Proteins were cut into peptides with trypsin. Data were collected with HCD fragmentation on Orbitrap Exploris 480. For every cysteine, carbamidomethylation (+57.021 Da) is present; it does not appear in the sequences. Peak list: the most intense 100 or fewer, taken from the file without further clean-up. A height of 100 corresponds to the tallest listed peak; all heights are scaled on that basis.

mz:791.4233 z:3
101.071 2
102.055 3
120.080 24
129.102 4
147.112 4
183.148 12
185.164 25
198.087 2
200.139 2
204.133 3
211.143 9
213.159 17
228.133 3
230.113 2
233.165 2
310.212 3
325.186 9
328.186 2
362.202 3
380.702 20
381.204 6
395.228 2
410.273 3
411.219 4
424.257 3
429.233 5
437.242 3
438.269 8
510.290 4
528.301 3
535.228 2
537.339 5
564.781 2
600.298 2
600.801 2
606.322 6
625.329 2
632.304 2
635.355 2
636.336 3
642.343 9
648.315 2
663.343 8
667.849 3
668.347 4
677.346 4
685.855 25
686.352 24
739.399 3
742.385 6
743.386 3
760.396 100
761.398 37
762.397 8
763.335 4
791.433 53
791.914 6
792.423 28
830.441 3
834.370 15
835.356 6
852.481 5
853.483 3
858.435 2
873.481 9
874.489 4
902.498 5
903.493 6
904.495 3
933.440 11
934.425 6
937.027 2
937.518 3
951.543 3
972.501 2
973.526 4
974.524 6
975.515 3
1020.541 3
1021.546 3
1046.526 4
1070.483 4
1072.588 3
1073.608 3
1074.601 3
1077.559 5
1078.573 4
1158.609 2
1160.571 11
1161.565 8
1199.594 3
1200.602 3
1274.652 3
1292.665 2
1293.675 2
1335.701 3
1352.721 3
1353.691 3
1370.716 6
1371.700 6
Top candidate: VIDTVNPIVEGGTGFIPGPFGTGK
Reliability: confident
Modified residues: none
Molecular formula: C109H170N26O33
Calculated monoisotopic mass: 2371.2424 Da
Bonds covered: 18 of 23
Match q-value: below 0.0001
Protein: V-type ATP synthase alpha chain (atpA, A0A414L3Q8)
Position in protein: 218-241
Neutral mass: 2371.248 Da
Order not shown by the fragments: V1-I2, G11-T13, P19-F20, G21-T22
Assigned peaks:
m/z 102.055: imm. E
m/z 120.080: imm. F
m/z 129.102: y1-H2O
m/z 147.112: y1
m/z 183.148: internal PI-CO
m/z 185.164: a2
m/z 204.133: y2
m/z 211.143: internal PI
m/z 213.159: b2
m/z 325.186: internal NPI
m/z 328.186: b3
m/z 362.202: y4
m/z 380.702: y8^2
m/z 381.204: y8^2 isotope
m/z 411.219: b4-H2O
m/z 424.257: internal VNPI
m/z 429.233: b4
m/z 437.242: y9^2
m/z 510.290: b5-H2O
m/z 528.301: b5
m/z 606.322: y6
m/z 642.343: b6
m/z 663.343: y7
m/z 739.399: b7
m/z 742.385: y8-H2O
m/z 743.386: y8-H2O isotope
m/z 760.396: y8
m/z 761.398: y8 isotope
m/z 762.397: y8 2nd isotope
m/z 852.481: b8
m/z 853.483: b8 isotope
m/z 873.481: y9
m/z 874.489: y9 isotope
m/z 951.543: b9
m/z 1020.541: y10
m/z 1021.546: y10 isotope
m/z 1077.559: y11
m/z 1274.652: y14-H2O
m/z 1292.665: y14
m/z 1293.675: y14 isotope
Probably co-isolated: LVPINLVADICGNGK, 2+, precursor 791.93. Ions: b3 310.212, y5 535.228, b5 537.339, y6 648.315, y7 763.335, y8 834.370, y9 933.440, y10 1046.526, y11 1160.571